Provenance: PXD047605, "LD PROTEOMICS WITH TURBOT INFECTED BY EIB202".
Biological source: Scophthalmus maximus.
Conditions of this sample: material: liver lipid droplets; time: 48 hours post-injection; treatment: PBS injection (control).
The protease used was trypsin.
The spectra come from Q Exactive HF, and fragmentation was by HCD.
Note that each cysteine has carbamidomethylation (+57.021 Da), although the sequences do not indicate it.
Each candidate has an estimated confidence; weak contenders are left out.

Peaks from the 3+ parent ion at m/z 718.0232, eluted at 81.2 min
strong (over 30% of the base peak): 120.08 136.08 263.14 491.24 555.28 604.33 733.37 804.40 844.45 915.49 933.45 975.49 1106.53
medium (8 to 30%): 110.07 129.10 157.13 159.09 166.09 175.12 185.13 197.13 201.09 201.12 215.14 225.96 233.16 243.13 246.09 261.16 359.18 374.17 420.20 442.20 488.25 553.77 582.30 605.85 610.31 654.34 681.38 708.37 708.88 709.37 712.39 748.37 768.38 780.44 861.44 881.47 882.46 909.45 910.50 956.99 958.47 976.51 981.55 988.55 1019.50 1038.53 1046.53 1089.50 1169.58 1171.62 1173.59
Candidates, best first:
- LAGYQNTINMLEAELANMR, probability 0.99
Modifications: none | Chemical formula: C91H150N26O30S2 | Theoretical neutral mass: 2151.0453 Da | Precursor error: +1.2 ppm | Observed mass: 2151.048 Da | Stretches of unproven order: L1-A2, G3-T7, N17-M18
Peak assignments:
y1 +R: 175.12
y3 +NM: 420.20
y4 +A: 491.24
y5 +L: 604.33
y6 +E: 733.37
y7 +A: 804.40
y8 +E: 933.45
y9 +L: 1046.53
b2 +LA: 185.13
b7: 748.37
b8 +I: 861.44
b9 +N: 975.49
b10 +M: 1106.53
b9-NH3: 958.47
b10-NH3: 1089.50
a2: 157.13
internal-INM: 359.18
internal-MLE: 374.17
imm. Y: 136.08